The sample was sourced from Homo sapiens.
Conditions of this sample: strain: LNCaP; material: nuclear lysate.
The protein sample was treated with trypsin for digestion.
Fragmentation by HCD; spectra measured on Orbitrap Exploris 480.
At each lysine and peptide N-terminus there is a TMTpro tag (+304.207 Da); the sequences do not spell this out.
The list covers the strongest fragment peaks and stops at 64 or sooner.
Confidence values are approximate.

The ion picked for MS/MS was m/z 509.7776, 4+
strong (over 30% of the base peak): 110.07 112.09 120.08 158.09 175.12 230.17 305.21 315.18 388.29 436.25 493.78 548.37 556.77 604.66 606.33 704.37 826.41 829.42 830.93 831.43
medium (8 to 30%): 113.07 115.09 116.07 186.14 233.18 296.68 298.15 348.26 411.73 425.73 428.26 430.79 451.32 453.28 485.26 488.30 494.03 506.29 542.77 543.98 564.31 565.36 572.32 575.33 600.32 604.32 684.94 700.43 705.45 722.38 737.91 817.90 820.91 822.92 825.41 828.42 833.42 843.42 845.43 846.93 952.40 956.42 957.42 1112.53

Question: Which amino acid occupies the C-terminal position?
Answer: The residue is arginine (R).

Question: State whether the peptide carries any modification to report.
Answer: Yes, the peptide bears oxidation on M10.

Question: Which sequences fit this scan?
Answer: MREEFDKIGM(ox)R (confidence 0.99)

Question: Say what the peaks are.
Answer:
y1 175.12
b1 436.25
b2^2 296.68
b4^2 425.73
b6 1112.53
b6^2 556.77
b9^3 572.32
y1-NH3 158.09
y3-CH4SO 315.18
y4-CH4SO 428.26
b2-NH3 575.33
b3-NH3 704.37
b4-NH3 833.42
prec-CH4SO^4 493.78
immonium R-NH3 112.09
immonium F 120.08
cleaved tag 305.21
prec-CH4SO^4 isotope 494.03

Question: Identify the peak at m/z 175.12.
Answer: That peak, m/z 175.12, is y1: the last residue (R), charge 1+.